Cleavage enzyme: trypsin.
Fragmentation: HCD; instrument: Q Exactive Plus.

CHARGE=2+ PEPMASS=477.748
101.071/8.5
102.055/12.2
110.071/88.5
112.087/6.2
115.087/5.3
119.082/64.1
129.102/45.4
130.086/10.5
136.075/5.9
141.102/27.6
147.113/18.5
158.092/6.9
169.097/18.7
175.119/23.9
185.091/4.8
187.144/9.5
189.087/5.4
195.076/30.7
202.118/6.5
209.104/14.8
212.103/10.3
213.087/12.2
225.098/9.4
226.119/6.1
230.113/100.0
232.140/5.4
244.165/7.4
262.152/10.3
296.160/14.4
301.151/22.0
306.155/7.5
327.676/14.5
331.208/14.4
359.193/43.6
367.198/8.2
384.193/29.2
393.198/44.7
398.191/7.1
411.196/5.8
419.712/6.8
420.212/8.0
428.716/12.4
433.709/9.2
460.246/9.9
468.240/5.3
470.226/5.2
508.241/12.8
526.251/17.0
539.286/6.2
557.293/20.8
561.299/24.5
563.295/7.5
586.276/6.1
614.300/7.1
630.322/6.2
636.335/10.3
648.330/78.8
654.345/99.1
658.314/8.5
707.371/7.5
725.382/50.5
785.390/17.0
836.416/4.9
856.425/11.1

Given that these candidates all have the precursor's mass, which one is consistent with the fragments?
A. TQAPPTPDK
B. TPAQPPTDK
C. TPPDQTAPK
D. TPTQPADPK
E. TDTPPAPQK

Choice A (TQAPPTPDK). The b and y ions that match come to 8 for A, 3 for B, 3 for C, 3 for D and 1 for E.

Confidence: very strong
Assignments: b2 (230.113); y6 (654.345); y7 (725.382); y1-H2O (129.102); y3 (359.193); b3 (301.151); y5 (557.293); y1 (147.113); y6(2+) (327.676); int(PPT) (296.160); int(PPTPD) (508.241); b2-NH3 (213.087); y1-NH3 (130.086); y6-H2O (636.335); b2-H2O (212.103); imm. Q (101.071); int(APPT) (367.198); y7-H2O (707.371); a2 (202.118); y5-H2O (539.286); y8-NH3 (836.416)